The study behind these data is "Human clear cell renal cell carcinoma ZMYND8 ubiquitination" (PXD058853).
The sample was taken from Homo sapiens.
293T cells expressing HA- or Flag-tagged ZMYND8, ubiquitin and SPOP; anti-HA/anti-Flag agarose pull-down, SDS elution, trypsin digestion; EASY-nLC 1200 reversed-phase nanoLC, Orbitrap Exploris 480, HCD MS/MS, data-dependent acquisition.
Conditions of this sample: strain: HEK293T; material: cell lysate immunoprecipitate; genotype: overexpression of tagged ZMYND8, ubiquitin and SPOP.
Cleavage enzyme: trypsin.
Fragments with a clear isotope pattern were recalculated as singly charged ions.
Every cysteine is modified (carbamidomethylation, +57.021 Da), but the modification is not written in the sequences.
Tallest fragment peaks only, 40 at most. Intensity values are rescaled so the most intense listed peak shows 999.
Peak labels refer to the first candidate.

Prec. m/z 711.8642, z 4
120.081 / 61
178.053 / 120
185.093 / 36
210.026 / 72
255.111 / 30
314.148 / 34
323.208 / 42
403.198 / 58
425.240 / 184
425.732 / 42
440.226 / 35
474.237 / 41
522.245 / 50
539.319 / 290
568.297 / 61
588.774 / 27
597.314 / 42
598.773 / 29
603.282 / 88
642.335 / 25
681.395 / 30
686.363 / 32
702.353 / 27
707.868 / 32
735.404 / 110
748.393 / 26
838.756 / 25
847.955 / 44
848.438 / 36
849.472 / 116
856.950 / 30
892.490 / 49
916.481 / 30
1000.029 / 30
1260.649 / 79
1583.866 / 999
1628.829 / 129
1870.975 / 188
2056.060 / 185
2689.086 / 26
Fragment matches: y14 1583.866 | y17 1870.975 | y19 2056.060 | y7^2 425.240 | y7 849.472 | y6-17 735.404 | b6 603.282 | y4 568.297 | Imm-F 120.081 | b4 403.198 | y16^2 892.490 | y15-18^2 847.955 | internal PPK 323.208 | b5 474.237 | b2 185.093 | y15-17^2 848.438 | b3-18 314.148 | y18^2 1000.029 | y26^3 916.481 | y15^2 856.950
Ranked matches:
#1 PSFAAESVGQSAEPPKPSVEPALQQHR (secure, 99%)
Modified residues: none
Formula: C124H194N36O41
Calculated mass: 2843.4202 Da
Matched intensity: 67%
Protein: BCL-6 corepressor (BCOR, Q6W2J9)
Taxon: Homo sapiens